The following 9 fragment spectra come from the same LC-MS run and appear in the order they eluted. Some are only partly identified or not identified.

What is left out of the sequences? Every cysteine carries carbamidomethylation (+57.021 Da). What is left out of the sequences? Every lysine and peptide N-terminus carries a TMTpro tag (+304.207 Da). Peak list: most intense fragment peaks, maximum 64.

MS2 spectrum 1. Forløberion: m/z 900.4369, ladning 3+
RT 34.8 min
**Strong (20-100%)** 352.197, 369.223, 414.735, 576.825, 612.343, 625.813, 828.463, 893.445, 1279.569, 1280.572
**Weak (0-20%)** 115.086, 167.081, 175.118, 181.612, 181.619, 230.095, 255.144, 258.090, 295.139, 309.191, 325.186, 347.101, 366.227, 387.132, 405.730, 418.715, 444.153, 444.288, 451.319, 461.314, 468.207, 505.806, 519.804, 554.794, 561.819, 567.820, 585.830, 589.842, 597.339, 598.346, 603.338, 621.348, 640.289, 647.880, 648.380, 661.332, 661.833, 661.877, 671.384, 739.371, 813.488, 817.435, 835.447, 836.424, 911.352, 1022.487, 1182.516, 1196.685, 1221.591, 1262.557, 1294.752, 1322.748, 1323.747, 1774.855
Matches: {"RPGGSS[+79.9663]PLNAVPCEGPPGSEPPR": 0.90, "RPGGS[+79.9663]SPLNAVPCEGPPGSEPPR": 0.10}
Too few site-determining ions to place the modification firmly.
Molecular formula: C105[13C]7H181N32[15N]2O39PS
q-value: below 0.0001
Assignments for the leading candidate:
- y1, 175.118
- int PC-28, 230.095
- y2-17, 255.144
- int PC, 258.090
- int PLN, 325.186
- int CEG, 347.101
- y3-17, 352.197
- y3, 369.223
- int PCE, 387.132
- b6-98^2, 414.735
- y8^2, 418.715
- int PCEG, 444.153
- b1, 461.314
- int PPGSE, 468.207
- b8-98^2, 519.804
- b9-98^2, 576.825
- b10-98^2, 612.343
- b9^2, 625.813
- y12^2, 640.289
- b10^2, 661.332
- b10^2+i, 661.833
- b11-98^2, 661.877
- y7, 739.371
- b6-98, 828.463
- y8, 836.424
- y9, 893.445
- y10, 1022.487
- y11, 1182.516
- y12, 1279.569
- y12+i, 1280.572
- b11-98, 1322.748
- b11-98+i, 1323.747

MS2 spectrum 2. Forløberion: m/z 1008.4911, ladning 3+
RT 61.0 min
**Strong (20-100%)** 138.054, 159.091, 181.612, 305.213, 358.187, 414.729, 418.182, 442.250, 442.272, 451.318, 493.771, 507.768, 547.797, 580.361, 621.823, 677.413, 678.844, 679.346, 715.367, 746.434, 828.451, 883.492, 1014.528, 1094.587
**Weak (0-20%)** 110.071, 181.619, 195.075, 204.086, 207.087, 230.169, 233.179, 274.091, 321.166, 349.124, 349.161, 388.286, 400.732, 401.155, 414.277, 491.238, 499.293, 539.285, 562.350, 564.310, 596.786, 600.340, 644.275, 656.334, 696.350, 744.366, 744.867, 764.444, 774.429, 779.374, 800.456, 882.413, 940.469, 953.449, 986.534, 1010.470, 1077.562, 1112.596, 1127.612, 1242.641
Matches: {"HGTDLWIDNMSSAVPNHS[+79.9663]PEK": 0.99}
Molecular formula: C116[13C]14H202N31[15N]4O43PS
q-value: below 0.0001
Assignments:
- imm. H, 110.071
- imm. W, 159.091
- intact tag, 305.213
- int PNH, 349.161
- b4^2, 358.187
- a1, 414.277
- b5^2, 414.729
- y5-98^2, 442.250
- b1, 442.272
- y1, 451.318
- y5^2, 491.238
- b2, 499.293
- b6^2, 507.768
- y7-98^2, 547.797
- y2-18, 562.350
- b7^2, 564.310
- y2, 580.361
- y7^2, 596.786
- b3, 600.340
- b8^2, 621.823
- y3, 677.413
- b9^2, 678.844
- b9^2+i, 679.346
- b4, 715.367
- b10^2, 744.366
- b10^2+i, 744.867
- y4-98, 746.434
- b11-17^2, 779.374
- a5, 800.456
- b5, 828.451
- y13-18^2, 882.413
- y5-98, 883.492
- a6, 986.534
- b6, 1014.528
- y7-98, 1094.587
- b7, 1127.612
- b8, 1242.641

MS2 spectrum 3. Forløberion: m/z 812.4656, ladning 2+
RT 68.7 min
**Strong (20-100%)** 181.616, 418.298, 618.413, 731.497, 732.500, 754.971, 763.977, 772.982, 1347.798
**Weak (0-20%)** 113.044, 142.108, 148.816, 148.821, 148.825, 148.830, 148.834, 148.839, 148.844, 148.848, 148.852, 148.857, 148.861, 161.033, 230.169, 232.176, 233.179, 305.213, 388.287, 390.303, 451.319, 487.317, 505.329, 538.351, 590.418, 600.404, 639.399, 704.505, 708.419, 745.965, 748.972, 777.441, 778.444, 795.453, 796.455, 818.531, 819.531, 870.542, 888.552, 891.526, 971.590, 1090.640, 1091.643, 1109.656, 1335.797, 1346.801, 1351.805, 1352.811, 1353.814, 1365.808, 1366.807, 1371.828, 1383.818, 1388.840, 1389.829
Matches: {"LSLLSS[+79.9663]TSK": 0.95}
Molecular formula: C56[13C]14H125N12[15N]4O24P
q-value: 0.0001
Assignments:
- intact tag, 305.213
- a1, 390.303
- b1, 418.298
- y1, 451.319
- b2-18, 487.317
- b2, 505.329
- y2, 538.351
- a3, 590.418
- b3-18, 600.404
- b3, 618.413
- y3, 639.399
- y4-98, 708.419
- b4, 731.497
- y5-98, 795.453
- b5, 818.531

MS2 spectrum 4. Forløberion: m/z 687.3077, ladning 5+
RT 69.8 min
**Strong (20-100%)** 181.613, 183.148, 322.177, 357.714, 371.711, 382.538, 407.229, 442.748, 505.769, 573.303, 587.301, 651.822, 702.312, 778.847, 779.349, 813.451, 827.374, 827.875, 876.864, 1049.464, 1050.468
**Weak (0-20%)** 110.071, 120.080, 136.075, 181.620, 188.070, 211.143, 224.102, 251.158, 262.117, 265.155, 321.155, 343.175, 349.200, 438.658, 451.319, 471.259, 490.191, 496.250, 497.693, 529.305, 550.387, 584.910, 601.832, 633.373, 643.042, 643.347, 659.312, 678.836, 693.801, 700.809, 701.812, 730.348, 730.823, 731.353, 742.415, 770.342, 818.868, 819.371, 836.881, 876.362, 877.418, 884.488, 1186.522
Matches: {"SHNVAAGS[+79.9663]YEAPLPPGS[+79.9663]FHGDFAYGTYR": 0.99}
Molecular formula: C143[13C]7H213N37[15N]2O50P2
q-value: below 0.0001
Assignments:
- imm. H, 110.071
- imm. F, 120.080
- imm. Y, 136.075
- int PL-28, 183.148
- int PL, 211.143
- b2^2, 265.155
- y2-17, 321.155
- b3^2, 322.177
- b4^2, 371.711
- b5^2, 407.229
- b6^2, 442.748
- b7^2, 471.259
- y4, 496.250
- b8-98^2, 505.769
- b2, 529.305
- b9-98^2, 587.301
- b3, 643.347
- b10-98^2, 651.822
- y5, 659.312
- b10^2, 700.809
- y12-98^2, 701.812
- y12-98^2+i, 702.312
- y6, 730.348
- b4, 742.415
- y14-98^2, 778.847
- b5, 813.451
- y15-98^2, 827.374
- y15^2, 876.362
- y7, 877.418
- b6, 884.488
- y9, 1049.464
- b17^2, 1050.468
- y10, 1186.522

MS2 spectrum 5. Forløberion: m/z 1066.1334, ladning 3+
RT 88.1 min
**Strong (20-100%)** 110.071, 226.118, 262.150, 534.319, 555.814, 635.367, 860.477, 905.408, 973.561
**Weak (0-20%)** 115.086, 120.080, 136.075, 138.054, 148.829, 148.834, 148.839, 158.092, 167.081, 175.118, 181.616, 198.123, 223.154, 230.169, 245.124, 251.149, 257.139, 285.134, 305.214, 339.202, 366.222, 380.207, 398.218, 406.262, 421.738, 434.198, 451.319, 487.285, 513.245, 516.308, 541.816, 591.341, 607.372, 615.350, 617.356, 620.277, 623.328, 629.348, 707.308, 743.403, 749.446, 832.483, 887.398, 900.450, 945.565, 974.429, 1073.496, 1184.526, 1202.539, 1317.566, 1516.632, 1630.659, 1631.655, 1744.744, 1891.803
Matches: {"TQTPQLHFLDT[+79.9663]DDEVS[+79.9663]PTSWGDSR": 0.99}
Molecular formula: C125[13C]7H201N33[15N]2O53P2
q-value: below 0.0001
Assignments:
- imm. H, 110.071
- imm. F, 120.080
- y1-17, 158.092
- y1, 175.118
- int PQ-28, 198.123
- int LH-28, 223.154
- int PQ, 226.118
- y2-17, 245.124
- int LH, 251.149
- int HF-28, 257.139
- y2, 262.150
- int HF, 285.134
- intact tag, 305.214
- int PQL, 339.202
- int LHF, 398.218
- b1, 406.262
- y4, 434.198
- int HFLD, 513.245
- b2-18, 516.308
- b2, 534.319
- b7^2, 555.814
- a3, 607.372
- b3-18, 617.356
- y5, 620.277
- int PQLHF, 623.328
- b8^2, 629.348
- b3, 635.367
- y6, 707.308
- b10^2, 743.403
- a5, 832.483
- b5, 860.477
- y8-18, 887.398
- y8, 905.408
- a6, 945.565
- b6, 973.561
- y9-98, 974.429
- y10-98, 1073.496
- y11-98, 1202.539
- y12-98, 1317.566

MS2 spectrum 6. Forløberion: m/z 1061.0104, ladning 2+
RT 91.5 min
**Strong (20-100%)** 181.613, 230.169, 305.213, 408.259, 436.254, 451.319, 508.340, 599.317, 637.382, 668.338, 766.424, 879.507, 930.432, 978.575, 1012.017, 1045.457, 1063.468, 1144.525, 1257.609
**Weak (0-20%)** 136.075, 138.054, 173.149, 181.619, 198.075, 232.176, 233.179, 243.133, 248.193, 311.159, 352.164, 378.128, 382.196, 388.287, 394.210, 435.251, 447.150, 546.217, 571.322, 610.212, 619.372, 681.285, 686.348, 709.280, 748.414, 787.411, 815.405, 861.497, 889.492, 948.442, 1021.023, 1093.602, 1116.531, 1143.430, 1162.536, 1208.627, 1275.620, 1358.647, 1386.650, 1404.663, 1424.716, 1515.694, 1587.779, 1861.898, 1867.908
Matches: {"MYS[+79.9663]FDDVLEEGK": 0.99}
Molecular formula: C79[13C]14H144N15[15N]4O32PS
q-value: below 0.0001
Assignments:
- imm. Y, 136.075
- int LE, 243.133
- intact tag, 305.213
- int FDD, 378.128
- a1, 408.259
- b1, 436.254
- y1, 451.319
- y2, 508.340
- a2, 571.322
- b2, 599.317
- y3-18, 619.372
- y3, 637.382
- b3-98, 668.338
- y4-18, 748.414
- y4, 766.424
- b4-98, 815.405
- y5-18, 861.497
- y5, 879.507
- b5-98, 930.432
- y6, 978.575
- p-98^2, 1012.017
- b6-98, 1045.457
- y7, 1093.602
- b6, 1143.430
- b7-98, 1144.525
- y8, 1208.627
- b8-98, 1257.609
- b9-98, 1386.650
- y10-98, 1424.716
- b10-98, 1515.694
- y11-98, 1587.779

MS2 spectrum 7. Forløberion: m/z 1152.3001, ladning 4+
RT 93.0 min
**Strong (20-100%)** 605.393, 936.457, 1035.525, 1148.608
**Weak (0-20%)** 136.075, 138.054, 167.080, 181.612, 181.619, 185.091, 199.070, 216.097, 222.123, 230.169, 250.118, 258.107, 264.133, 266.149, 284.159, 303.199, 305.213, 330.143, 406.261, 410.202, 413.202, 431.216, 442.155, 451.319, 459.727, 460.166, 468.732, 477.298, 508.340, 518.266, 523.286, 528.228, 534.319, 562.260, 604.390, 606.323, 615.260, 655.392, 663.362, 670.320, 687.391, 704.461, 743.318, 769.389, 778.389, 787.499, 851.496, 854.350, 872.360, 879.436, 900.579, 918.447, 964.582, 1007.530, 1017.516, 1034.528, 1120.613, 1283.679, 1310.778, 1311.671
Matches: {"TAGEDTGVIYPSVEDSQEVCTTSFSTS[+79.9663]PPSQLM[+15.9949]VPGK": 0.40, "TAGEDTGVIYPS[+79.9663]VEDSQEVCTTSFSTSPPSQLM[+15.9949]VPGK": 0.10, "TAGEDTGVIYPSVEDS[+79.9663]QEVCTTSFSTSPPSQLM[+15.9949]VPGK": 0.10, "TAGEDTGVIYPSVEDSQEVCTTSFS[+79.9663]TSPPSQLM[+15.9949]VPGK": 0.10}
Too few site-determining ions to place the modification firmly.
Assignments for the leading candidate:
- imm. Y, 136.075
- int PS-18, 167.080
- int PS, 185.091
- int SQ, 216.097
- int QE, 258.107
- int PSV-18, 266.149
- int PSV, 284.159
- y3^2, 303.199
- intact tag, 305.213
- b1, 406.261
- int PPSQ, 410.202
- int PSVE, 413.202
- y1, 451.319
- int EDSQ, 460.166
- b2, 477.298
- y2, 508.340
- int PPSQL, 523.286
- int PSVED, 528.228
- b3, 534.319
- y3, 605.393
- int PSVEDS, 615.260
- y10-64^2, 655.392
- b4, 663.362
- int PPSQLM[+15.9949], 670.320
- y10^2, 687.391
- y4, 704.461
- b5, 778.389
- y5-64, 787.499
- y5, 851.496
- b6, 879.436
- y6-64, 900.579
- b7-18, 918.447
- b7, 936.457
- y6, 964.582
- a8, 1007.530
- b8-18, 1017.516
- b8, 1035.525
- a9, 1120.613
- b9, 1148.608
- a10, 1283.679
- b10, 1311.671

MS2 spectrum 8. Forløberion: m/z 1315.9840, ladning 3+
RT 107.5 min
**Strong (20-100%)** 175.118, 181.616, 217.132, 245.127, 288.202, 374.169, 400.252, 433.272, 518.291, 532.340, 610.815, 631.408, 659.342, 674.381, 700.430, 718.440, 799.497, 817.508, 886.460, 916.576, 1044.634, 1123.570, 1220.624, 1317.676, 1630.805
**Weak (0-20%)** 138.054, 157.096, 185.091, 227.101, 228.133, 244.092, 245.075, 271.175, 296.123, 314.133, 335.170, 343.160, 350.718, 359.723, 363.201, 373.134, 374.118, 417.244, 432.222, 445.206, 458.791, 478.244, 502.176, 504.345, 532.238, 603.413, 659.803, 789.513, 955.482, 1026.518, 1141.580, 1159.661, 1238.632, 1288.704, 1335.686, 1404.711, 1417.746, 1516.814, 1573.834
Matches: {"QVVSVVQDEEVGLPFEASPESPPPAS[+79.9663]PDGVTEIR": 0.99}
Molecular formula: C164[13C]7H271N40[15N]2O62P
Assignments:
- int VG, 157.096
- y1, 175.118
- int SP, 185.091
- int PF-28, 217.132
- int PE, 227.101
- int VQ, 228.133
- int QD, 244.092
- int DE, 245.075
- int PF, 245.127
- y2-17, 271.175
- y2, 288.202
- int SPE-18, 296.123
- int SPE, 314.133
- int VQD, 343.160
- int PPPA, 363.201
- int QDE, 373.134
- int DEE, 374.118
- int PFE, 374.169
- y3, 417.244
- b1, 433.272
- int PFEA, 445.206
- y9-98^2, 478.244
- int QDEE, 502.176
- a2, 504.345
- y4, 518.291
- int PFEAS, 532.238
- b2, 532.340
- a3, 603.413
- y12-98^2, 610.815
- b3, 631.408
- y13-98^2, 659.342
- y12^2, 659.803
- y6, 674.381
- b4-18, 700.430
- b4, 718.440
- a5, 789.513
- b5-18, 799.497
- b5, 817.508
- y8, 886.460
- b6, 916.576
- y9-98, 955.482
- y10-98, 1026.518
- b7, 1044.634
- y11-98, 1123.570
- b8, 1159.661
- y12-98, 1220.624
- b9, 1288.704
- y13-98, 1317.676
- y14-98, 1404.711
- b10, 1417.746
- b11, 1516.814
- b12, 1573.834
- y16-98, 1630.805

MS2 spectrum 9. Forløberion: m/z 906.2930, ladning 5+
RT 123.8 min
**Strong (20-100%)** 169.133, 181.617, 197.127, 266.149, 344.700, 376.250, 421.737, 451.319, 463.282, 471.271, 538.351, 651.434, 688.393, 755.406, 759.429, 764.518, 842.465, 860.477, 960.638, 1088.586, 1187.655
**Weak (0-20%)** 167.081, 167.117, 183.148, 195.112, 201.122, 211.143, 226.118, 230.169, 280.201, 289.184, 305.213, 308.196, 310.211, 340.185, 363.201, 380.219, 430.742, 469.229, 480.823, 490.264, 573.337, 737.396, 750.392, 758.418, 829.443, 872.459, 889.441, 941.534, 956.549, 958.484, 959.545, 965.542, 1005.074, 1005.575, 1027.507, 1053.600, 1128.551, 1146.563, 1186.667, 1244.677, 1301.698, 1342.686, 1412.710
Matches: {"ASPQATVEVGGPGNLS[+79.9663]PPLPPAPPPPTPLEESTPVLLSK": 0.90}
Molecular formula: C190[13C]14H331N44[15N]4O64P
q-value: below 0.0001
Assignments:
- int PP-28, 167.117
- int PV-28, 169.133
- int PL-28, 183.148
- int PP, 195.112
- int PV, 197.127
- int TV, 201.122
- int PL, 211.143
- int PQ, 226.118
- int PPA, 266.149
- intact tag, 305.213
- int PPL, 308.196
- int PVL, 310.211
- int PLE, 340.185
- int PPAP, 363.201
- b1, 376.250
- y1, 451.319
- b2, 463.282
- int PLEE, 469.229
- y6^2, 480.823
- int PPPPT, 490.264
- y2, 538.351
- int PPLPPA, 573.337
- y3, 651.434
- b4, 688.393
- b5, 759.429
- y4, 764.518
- b6-18, 842.465
- b6, 860.477
- b7-18, 941.534
- y15^2, 956.549
- b7, 959.545
- y6, 960.638
- y16^2, 1005.074
- y16^2+i, 1005.575
- y17^2, 1053.600
- b8, 1088.586
- b9, 1187.655
- b10, 1244.677
- b11, 1301.698

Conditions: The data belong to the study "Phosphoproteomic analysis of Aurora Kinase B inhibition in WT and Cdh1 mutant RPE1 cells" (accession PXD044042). Species: Homo sapiens. Recorded for this sample: strain: RPE1; material: cells; tmt mix: wild type and Cdh1 mutant, barasertib and untreated. Protease for the digest: trypsin. Instrument: Orbitrap Eclipse; fragmentation: HCD.